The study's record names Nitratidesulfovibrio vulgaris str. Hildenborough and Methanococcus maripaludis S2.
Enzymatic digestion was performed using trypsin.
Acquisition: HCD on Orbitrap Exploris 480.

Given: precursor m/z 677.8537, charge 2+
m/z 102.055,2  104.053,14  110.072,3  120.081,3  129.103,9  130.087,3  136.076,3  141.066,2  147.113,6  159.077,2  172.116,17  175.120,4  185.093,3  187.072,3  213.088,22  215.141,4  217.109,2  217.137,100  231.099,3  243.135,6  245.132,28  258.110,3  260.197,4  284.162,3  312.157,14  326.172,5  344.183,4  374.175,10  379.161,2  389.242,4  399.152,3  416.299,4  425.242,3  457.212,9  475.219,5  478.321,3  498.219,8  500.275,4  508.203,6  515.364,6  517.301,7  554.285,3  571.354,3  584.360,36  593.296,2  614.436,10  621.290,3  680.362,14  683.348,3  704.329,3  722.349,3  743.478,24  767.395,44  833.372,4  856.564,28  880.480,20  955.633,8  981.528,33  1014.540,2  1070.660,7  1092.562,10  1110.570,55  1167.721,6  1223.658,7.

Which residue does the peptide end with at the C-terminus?
Residue: lysine (K).

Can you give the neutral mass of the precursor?
Mass (neutral) 1353.693 Da, computed as (m/z − 1.00728) × 2.

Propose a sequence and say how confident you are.
MIETISYQELK (prob. 0.99)

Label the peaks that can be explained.
a2	217.137
y9	1110.570
y6	767.395
y8	981.528
b2	245.132
internal ET-H2O	213.088
y7	880.480
imm(M)	104.053
y5	680.362
y9-H2O	1092.562
b3	374.175
y1-H2O	129.103
b4-H2O	457.212
y4	517.301
y10	1223.658
internal SYQE	508.203
internal IE	243.135
y1	147.113
b4	475.219
internal IET-H2O	326.172
y2	260.197
internal IET	344.183
y3	389.242
y4-NH3	500.275
internal TI	215.141
internal ET	231.099
imm(Y)	136.076
y1-NH3	130.087
internal QE	258.110
imm(E)	102.055
internal SYQ	379.161

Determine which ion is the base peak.
It is a2 at m/z 217.137: the first 2 residues (MI), charge 1+, minus CO.

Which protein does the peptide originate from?
Uncharacterized protein (MMP1317, Q6LXN2, Methanococcus maripaludis), residues 1 to 11.